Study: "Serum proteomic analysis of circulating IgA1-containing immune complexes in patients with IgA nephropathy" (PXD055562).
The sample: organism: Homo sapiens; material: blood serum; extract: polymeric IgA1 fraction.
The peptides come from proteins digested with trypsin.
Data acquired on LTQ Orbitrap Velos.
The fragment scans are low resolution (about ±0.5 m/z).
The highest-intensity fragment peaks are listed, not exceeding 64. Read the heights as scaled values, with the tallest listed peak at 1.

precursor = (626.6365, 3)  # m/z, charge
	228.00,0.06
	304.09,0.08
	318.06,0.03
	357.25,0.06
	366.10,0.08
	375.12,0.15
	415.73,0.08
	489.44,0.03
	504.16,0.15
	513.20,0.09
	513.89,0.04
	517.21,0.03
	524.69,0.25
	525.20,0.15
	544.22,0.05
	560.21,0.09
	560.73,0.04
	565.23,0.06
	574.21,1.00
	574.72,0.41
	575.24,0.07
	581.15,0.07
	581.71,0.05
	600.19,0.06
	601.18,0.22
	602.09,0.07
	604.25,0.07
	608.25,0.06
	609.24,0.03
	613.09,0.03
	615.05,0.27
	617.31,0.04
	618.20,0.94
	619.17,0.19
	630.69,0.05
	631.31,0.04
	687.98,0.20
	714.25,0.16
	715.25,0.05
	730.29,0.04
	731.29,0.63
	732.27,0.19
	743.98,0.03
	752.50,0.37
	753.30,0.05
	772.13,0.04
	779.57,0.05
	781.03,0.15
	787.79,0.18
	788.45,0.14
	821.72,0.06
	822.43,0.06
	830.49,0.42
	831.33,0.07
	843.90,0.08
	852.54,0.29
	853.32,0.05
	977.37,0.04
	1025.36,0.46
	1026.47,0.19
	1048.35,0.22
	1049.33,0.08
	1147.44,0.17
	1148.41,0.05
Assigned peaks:
ion	m/z
y2	304.09
y3	375.12
y4	504.16
y5	618.20
y6	731.29
y6(2+)	366.10
y13(2+)	730.29
y14(2+)	781.03
b3	318.06
b6	604.25
b9	977.37
b10	1048.35
b10(2+)	524.69
b11	1147.44
b11(2+)	574.21
b12(2+)	630.69
b13(2+)	687.98
b14(2+)	752.50
b15(2+)	787.79
b16(2+)	852.54
y5-H2O	600.19
y5-NH3	601.18
y6-NH3	714.25
b11-H2O(2+)	565.23
y15(2+) or y7	830.49
y5-NH3 isotope	602.09
y5 isotope	619.17
y6-NH3 isotope	715.25
y6 isotope	732.27
b10 isotope	1049.33
b11 isotope	1148.41
What it could be: {"SMVTGKDEEAVLNEAER": "firm, 99%"}
Modified residues: none
Monoisotopic mass: 1876.8837 Da
Error: +2.1 ppm
Backbone bonds with an ion: 11 of 16
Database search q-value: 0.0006
Observed mass: 1876.888 Da
Order taken from the database: S1-V3, G5-K6, D7-E9